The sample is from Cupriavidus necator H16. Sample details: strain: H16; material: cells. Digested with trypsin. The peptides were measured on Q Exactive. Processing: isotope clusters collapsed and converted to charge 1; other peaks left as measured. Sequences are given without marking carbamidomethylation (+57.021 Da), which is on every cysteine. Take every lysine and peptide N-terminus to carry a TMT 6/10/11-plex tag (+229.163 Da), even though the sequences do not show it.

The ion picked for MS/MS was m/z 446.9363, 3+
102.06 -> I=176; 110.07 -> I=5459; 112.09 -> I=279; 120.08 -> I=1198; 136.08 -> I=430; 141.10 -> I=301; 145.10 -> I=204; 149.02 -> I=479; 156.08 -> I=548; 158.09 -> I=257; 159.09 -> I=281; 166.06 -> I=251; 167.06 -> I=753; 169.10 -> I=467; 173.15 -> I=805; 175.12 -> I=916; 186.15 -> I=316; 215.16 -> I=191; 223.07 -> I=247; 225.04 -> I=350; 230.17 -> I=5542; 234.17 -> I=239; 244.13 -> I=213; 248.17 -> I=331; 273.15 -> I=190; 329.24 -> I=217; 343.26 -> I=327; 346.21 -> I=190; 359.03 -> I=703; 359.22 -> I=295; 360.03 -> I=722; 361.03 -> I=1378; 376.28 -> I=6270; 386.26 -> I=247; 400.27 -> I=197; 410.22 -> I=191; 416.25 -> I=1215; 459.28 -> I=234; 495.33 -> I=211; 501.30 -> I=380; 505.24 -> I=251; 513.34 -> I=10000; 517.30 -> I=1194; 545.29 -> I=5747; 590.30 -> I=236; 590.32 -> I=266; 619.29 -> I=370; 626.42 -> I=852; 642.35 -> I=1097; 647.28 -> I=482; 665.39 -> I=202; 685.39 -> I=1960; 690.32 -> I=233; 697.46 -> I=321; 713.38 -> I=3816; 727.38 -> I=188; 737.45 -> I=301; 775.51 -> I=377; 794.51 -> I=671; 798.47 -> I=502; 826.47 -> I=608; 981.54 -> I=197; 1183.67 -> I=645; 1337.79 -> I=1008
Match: WEPAIHK
How sure: 99%
Other contenders: nothing close
Mods: only the fixed ones; Precursor mass error: +0.7 ppm; Intensity explained: 72%; Species: Cupriavidus necator; Order not shown by the fragments: none
Peaks accounted for: 102.06 immonium E, 110.07 immonium H, 141.10 PA-CO internal, 159.09 immonium W, 169.10 PA internal, 230.17 whole tag, 376.28 y1, 416.25 b1, 495.33 y2-H2O, 513.34 y2, 517.30 a2, 545.29 b2, 626.42 y3, 642.35 b3, 685.39 a4, 697.46 y4, 713.38 b4, 794.51 y5, 798.47 a5, 826.47 b5